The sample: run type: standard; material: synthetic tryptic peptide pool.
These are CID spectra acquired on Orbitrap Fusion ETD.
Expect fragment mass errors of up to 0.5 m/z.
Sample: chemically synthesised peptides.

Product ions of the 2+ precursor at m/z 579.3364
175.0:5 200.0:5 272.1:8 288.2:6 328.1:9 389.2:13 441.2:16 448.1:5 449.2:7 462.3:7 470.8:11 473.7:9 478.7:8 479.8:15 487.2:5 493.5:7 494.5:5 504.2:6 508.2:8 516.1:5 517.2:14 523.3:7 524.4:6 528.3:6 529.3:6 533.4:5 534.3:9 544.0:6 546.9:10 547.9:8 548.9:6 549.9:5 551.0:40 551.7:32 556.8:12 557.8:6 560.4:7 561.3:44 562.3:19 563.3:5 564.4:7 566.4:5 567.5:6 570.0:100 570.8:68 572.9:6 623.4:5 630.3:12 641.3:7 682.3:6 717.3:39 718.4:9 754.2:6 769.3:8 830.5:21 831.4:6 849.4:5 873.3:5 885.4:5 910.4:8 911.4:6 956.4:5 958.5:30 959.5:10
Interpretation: AQQLSLQTLR
Match probability: 0.99
Close rivals: n/a
Chemical formula: C49H88N16O16 | Precursor mass error: +1.6 ppm | Intensity explained: 43% | Bond coverage: 8 of 9 | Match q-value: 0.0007 | Neutral mass: 1156.658 Da | Residues whose order the peaks leave open: A1-Q2
Fragment matches:
175.0 5 y1
200.0 5 b2
272.1 8 unknown
288.2 6 y2
328.1 9 b3
389.2 13 y3
441.2 16 b4
448.1 5 unknown
449.2 7 unknown
462.3 7 unknown
470.8 11 y8-H2O 2+
473.7 9 unknown
478.7 8 unknown
479.8 15 y8 2+
487.2 5 unknown
493.5 7 unknown
494.5 5 unknown
504.2 6 unknown
508.2 8 unknown
516.1 5 unknown
517.2 14 y4
523.3 7 unknown
524.4 6 unknown
528.3 6 b5
529.3 6 unknown
533.4 5 unknown
534.3 9 unknown
544.0 6 unknown
546.9 10 unknown
547.9 8 unknown
548.9 6 unknown
549.9 5 unknown
551.0 40 unknown
551.7 32 unknown
556.8 12 unknown
557.8 6 unknown
560.4 7 unknown
561.3 44 unknown
562.3 19 unknown
563.3 5 unknown
564.4 7 unknown
566.4 5 unknown
567.5 6 unknown
570.0 100 prec-H2O 2+
570.8 68 unknown
572.9 6 unknown
623.4 5 unknown
630.3 12 y5
641.3 7 b6
682.3 6 unknown
717.3 39 y6
718.4 9 y6 M+1
754.2 6 unknown
769.3 8 b7
830.5 21 y7
831.4 6 y7 M+1
849.4 5 unknown
873.3 5 unknown
885.4 5 unknown
910.4 8 unknown
911.4 6 unknown
956.4 5 unknown
958.5 30 y8
959.5 10 y8 M+1